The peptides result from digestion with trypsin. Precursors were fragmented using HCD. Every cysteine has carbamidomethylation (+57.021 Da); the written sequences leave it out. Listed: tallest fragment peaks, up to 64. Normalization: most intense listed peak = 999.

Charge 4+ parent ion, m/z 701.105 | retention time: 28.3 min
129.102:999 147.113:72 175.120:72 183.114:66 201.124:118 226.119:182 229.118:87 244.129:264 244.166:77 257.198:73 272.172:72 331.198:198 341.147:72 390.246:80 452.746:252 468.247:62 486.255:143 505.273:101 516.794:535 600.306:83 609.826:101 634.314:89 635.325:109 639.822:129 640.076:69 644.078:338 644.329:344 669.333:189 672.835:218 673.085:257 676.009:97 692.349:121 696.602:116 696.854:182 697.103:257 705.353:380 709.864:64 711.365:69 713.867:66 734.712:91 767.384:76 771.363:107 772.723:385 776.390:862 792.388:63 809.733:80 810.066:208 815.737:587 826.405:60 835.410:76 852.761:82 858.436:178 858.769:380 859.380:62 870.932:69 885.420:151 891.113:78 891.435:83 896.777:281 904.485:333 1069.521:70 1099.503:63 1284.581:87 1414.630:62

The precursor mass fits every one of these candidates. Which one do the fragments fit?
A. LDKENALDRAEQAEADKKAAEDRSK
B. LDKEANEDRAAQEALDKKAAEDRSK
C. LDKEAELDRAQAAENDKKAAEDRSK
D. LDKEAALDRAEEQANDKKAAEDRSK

Candidate A: LDKENALDRAEQAEADKKAAEDRSK. Matching the b and y ions to the spectrum gives 22 for A, 18 for B, 18 for C and 17 for D.

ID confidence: 99%
Fragment matches: 147.113 -> y1, 390.246 -> y3, 505.273 -> y4, 634.314 -> y5, 705.353 -> y6, 776.390 -> y7, 904.485 -> y8, 452.746 -> y8++, 516.794 -> y9++, 609.826 -> y11++, 709.864 -> y13++, 734.712 -> y20+++, 772.723 -> y21+++, 815.737 -> y22+++, 858.436 -> y23+++, 644.078 -> y23++++, 896.777 -> y24+++, 672.835 -> y24++++, 229.118 -> b2, 486.255 -> b4, 692.349 -> b12++, 792.388 -> b14++, 885.420 -> b16++, 676.009 -> b18+++, 129.102 -> y1-H2O, 468.247 -> b4-H2O, 201.124 -> a2, 696.602 -> parent-H2O++++, 696.854 -> parent-NH3++++, 244.129 -> int. DK, 257.198 -> int. KK, 644.329 -> y23++++ isotope, 673.085 -> y24++++ isotope, 697.103 -> parent-NH3++++ isotope, 858.769 -> y23+++ isotope